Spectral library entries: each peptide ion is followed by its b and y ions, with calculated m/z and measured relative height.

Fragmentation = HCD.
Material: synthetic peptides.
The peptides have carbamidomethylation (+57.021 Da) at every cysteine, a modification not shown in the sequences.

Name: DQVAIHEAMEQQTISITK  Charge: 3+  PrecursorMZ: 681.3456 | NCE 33
147.113;19 [y1]|244.093;100 [b2]|248.160;35 [y2]|343.161;16 [b3]|361.245;11 [y3]|
414.198;12 [b4]|448.277;48 [y4]|561.361;17 [y5]|662.408;36 [y6]|664.341;8 [b6]|
758.377;25 [y13++]|790.467;20 [y7]|793.384;13 [b7]|850.438;8 [y15++]|864.421;35 [b8]|
899.972;11 [y16++]|918.525;12 [y8]|995.461;23 [b9]|1047.568;14 [y9]|1124.504;18 [b10]|
1178.609;9 [y10]|1249.646;8 [y11]|1252.563;6 [b11]|1378.688;12 [y12]

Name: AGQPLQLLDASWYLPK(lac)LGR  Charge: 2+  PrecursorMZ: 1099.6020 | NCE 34
129.066;6 [b2]|175.119;11 [y1]|232.140;15 [y2]|257.124;15 [b3]|345.224;9 [y3]|
354.177;6 [b4]|467.261;12 [b5]|545.341;4 [y4]|595.320;6 [b6]|596.330;2 [y9++]|
642.393;100 [y5]|708.404;7 [b7]|755.477;31 [y6]|821.488;2 [b8]|918.541;32 [y7]|
936.515;2 [b9]|1007.552;2 [b10]|1104.620;27 [y8]|1191.652;43 [y9]|1262.689;54 [y10]|
1377.716;61 [y11]|1490.800;52 [y12]|1603.884;33 [y13]|1731.943;12 [y14]|1845.027;4 [y15]|
1942.080;5 [y16]

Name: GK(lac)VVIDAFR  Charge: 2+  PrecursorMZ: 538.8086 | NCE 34
175.119;14 [y1]|258.145;90 [b2]|311.171;3 [y5++]|322.187;3 [y2]|357.213;28 [b3]|
393.224;35 [y3]|456.282;3 [b4]|508.251;17 [y4]|621.336;38 [y5]|720.404;93 [y6]|
819.472;100 [y7]